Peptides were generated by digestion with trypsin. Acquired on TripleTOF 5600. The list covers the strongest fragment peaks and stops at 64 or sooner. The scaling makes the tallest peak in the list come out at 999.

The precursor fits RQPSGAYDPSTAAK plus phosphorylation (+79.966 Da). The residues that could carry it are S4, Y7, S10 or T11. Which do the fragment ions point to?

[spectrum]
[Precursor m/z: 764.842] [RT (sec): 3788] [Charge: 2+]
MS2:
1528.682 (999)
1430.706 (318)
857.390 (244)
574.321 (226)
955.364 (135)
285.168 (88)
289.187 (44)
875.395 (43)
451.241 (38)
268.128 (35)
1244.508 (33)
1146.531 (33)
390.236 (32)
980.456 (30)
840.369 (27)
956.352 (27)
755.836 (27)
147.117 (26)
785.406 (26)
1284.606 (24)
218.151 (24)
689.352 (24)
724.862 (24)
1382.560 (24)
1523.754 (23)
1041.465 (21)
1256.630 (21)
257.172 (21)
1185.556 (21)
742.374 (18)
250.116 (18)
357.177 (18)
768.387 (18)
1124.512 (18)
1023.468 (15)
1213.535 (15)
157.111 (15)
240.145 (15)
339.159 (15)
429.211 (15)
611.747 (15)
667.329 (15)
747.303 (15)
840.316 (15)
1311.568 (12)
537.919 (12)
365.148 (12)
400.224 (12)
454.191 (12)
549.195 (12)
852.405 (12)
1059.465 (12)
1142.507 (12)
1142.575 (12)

Checked against y(8) at 852.405 and y(10) at 980.456: S4 fits, no fit for Y7. y(6) at 574.321, b(8) at 955.364 and y(10) at 980.456: consistent with S4, not with S10. A modification at S4 accounts for y(4) at 390.236, y(6) at 574.321 and b(8) at 955.364, whereas one at T11 does not. So it is S4: RQPS[+79.9663]GAYDPSTAAK.

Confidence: 0.99
Fragment annotation: 1528.682 precursor, 857.390 b(8)-H3PO4, 574.321 y(6), 955.364 b(8), 285.168 b(2), 289.187 y(3), 451.241 b(4)-H3PO4, 1244.508 y(12), 1146.531 y(12)-H3PO4, 390.236 y(4), 980.456 y(10), 755.836 precursor-H2O^2+, 1284.606 b(13)-H3PO4, 218.151 y(2), 689.352 y(7), 1382.560 b(13), 1041.465 b(10)-H3PO4, 257.172 a(2), 742.374 b(7)-H3PO4, 357.177 internal-PSTA, 611.747 b(11)-H2O^2+, 852.405 y(8), 1142.507 b(11)-H3PO4